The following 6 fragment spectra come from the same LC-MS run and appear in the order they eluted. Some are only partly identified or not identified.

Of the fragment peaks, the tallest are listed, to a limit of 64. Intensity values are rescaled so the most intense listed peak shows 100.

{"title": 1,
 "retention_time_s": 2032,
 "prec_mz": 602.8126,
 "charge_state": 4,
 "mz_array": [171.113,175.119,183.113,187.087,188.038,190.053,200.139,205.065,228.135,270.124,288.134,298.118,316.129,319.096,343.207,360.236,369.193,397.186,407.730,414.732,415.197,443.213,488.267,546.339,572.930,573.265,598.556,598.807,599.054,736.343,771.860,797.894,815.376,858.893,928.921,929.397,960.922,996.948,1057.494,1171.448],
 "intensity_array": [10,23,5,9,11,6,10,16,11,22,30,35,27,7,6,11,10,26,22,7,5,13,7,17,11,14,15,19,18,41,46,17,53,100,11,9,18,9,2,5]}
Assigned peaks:
175.119 → y1
343.207 → y6++
407.730 → y7++
443.213 → b7++
797.894 → b13++
397.186 → b3-NH3
598.556 → p-NH3++++
598.807 → p-NH3++++ M+1
599.054 → p-NH3++++ M+2
What it could be: {"RQEEGERPIELQEERPSAVR": 0.60}

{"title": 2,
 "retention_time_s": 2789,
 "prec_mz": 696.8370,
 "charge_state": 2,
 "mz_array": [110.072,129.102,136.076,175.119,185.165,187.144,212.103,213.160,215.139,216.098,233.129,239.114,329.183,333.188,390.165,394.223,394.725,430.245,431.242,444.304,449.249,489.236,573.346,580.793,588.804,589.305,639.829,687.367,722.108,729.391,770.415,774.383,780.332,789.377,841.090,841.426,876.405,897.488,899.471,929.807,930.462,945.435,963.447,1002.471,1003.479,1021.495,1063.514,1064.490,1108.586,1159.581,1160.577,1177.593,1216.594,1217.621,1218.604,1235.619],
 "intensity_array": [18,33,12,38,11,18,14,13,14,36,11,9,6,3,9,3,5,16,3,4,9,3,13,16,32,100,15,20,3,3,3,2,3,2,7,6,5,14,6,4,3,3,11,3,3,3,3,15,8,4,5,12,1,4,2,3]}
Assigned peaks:
333.188 → y2
430.245 → y3
789.377 → y6
876.405 → y7
963.447 → y8
1064.490 → y9
1177.593 → y10
216.098 → b2
329.183 → b3
129.102 → y1-H2O
1159.581 → y10-H2O
945.435 → b9-H2O
1160.577 → y10-H2O M+1
What it could be: {"TNLTSSTEEPWK": 0.99}
Molecular formula: C60H93N15O23; Monoisotopic mass: 1391.6569 Da; Error: +1.8 ppm; From protein: Lysine-specific demethylase 6A (Kdm6a, O70546)

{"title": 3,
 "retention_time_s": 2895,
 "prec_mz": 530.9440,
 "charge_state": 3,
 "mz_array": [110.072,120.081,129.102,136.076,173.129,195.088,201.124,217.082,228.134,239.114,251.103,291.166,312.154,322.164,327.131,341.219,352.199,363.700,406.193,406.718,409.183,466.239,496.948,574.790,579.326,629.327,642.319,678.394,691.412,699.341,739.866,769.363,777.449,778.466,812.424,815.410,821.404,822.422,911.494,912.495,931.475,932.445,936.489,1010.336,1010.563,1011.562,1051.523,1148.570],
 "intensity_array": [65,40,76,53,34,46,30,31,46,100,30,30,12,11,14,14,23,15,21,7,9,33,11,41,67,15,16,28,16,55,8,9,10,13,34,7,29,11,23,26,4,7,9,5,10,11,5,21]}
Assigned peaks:
691.412 → y6
936.489 → y8
1051.523 → y9
1148.570 → y10
574.790 → y10++
201.124 → b2
769.363 → b7
129.102 → y1-H2O
312.154 → b3-H2O
173.129 → a2
What it could be: {"ISELPDNMLSTSRK": 0.90}
Molecular formula: C66H115N19O24S; Monoisotopic mass: 1589.8083 Da; Error: +1.2 ppm; From protein: MAX gene-associated protein (Mga, A2AWL7)

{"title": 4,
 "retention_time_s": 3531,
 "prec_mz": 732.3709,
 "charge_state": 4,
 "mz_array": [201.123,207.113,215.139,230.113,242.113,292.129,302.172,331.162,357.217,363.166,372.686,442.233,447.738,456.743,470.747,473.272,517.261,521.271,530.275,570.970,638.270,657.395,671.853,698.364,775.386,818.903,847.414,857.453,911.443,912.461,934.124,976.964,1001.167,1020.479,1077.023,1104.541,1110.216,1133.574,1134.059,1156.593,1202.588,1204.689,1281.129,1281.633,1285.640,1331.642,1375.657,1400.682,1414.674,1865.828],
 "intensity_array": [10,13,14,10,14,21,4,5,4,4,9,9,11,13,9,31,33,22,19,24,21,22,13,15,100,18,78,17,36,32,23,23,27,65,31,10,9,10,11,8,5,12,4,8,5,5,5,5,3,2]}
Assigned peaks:
473.272 → y5
657.395 → y7
1156.593 → y12
1285.640 → y13
1414.674 → y14
456.743 → b9++
201.123 → y2-NH3
302.172 → y3-NH3
447.738 → b9-H2O++
What it could be: {"KSAEPLANTVLASETEEEGNAQALGPTAK": 0.60}

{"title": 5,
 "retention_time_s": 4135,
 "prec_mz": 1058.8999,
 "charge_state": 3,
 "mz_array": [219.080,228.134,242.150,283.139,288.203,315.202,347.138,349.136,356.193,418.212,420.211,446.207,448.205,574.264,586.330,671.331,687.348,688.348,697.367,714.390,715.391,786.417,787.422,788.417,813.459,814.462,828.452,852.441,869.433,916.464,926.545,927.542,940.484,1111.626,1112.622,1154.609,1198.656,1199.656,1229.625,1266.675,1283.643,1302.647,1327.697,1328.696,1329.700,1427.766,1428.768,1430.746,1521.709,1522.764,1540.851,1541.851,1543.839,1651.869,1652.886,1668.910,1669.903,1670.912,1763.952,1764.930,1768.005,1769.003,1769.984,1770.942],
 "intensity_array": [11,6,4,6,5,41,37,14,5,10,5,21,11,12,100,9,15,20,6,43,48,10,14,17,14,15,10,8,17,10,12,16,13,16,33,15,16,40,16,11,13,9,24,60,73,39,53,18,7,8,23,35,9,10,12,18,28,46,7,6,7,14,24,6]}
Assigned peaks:
315.202 → y3
869.433 → y8
940.484 → y9
1154.609 → y11
1283.643 → y12
1652.886 → y15
852.441 → b7
1266.675 → b11
1763.952 → b15
1430.746 → b25++
697.367 → y13-H2O++
1327.697 → y24-NH3++
418.212 → b7-NH3++
What it could be: {"VFRTYNASITLQQQLKELTAPDENVPAK": 0.90}
Molecular formula: C141H228N38O45; Monoisotopic mass: 3173.6721 Da; Error: +1.8 ppm; From protein: DNA topoisomerase 1 (Top1, Q04750)

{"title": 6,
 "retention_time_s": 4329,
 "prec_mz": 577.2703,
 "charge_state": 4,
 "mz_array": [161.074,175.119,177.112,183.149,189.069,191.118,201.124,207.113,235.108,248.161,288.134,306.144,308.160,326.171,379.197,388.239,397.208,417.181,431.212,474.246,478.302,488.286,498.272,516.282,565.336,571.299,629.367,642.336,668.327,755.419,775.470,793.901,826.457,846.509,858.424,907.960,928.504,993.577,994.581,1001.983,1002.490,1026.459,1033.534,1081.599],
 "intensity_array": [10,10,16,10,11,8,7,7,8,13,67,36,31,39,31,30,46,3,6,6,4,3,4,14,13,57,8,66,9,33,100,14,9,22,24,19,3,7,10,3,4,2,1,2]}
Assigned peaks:
175.119 → y1
326.171 → y5++
1026.459 → y8
793.901 → y12++
858.424 → y13++
907.960 → y14++
1001.983 → y16++
668.327 → y16+++
1002.490 → y16++ M+1
What it could be: {"DGMGMVEYLRKEDMEYALR": 0.90}
Molecular formula: C98H156N26O32S3; Monoisotopic mass: 2305.0541 Da; Error: -0.9 ppm; From protein: Serine/arginine-rich splicing factor 9 (Srsf9, Q9D0B0)

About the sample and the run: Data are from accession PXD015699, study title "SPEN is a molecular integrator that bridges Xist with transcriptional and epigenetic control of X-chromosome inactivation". Sample from Mus musculus. Recorded for this sample: material: nuclear extract; extract: GFP-trap immunoprecipitate. Peptides were produced with trypsin as the protease. Instrument used: Q Exactive HF-X. Fragmentation used: HCD.